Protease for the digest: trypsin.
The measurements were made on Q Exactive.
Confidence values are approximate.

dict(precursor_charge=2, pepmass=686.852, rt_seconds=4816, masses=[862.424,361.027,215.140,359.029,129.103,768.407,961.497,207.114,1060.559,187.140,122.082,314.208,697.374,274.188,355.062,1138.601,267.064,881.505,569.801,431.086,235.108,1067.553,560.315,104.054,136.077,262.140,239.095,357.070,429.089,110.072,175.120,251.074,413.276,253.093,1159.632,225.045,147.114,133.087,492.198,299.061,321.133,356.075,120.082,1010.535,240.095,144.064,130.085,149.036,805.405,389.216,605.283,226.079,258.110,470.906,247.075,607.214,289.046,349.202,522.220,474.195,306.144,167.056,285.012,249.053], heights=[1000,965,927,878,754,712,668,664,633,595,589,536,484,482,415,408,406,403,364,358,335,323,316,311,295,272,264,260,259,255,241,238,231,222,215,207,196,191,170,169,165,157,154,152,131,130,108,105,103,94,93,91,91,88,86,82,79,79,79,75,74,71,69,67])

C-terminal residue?
Arginine, i.e. R.

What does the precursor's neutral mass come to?
Neutral mass = 2 × (m/z − 1.00728) = 1371.689 Da.

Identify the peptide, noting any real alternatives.
#1 SFAGELAHNLSAR (99%)

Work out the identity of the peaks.
Imm-H (110.072) | Imm-F (120.082) | y1 (175.120) | a2 (207.114) | b2 (235.108) | internal AGE (258.110) | b3 (306.144) | b5-18 (474.195) | y5 (560.315) | y11^2 (569.801) | b6 (605.283) | y6 (697.374) | y7 (768.407) | y8 (881.505) | y9 (1010.535) | y10 (1067.553) | y11 (1138.601)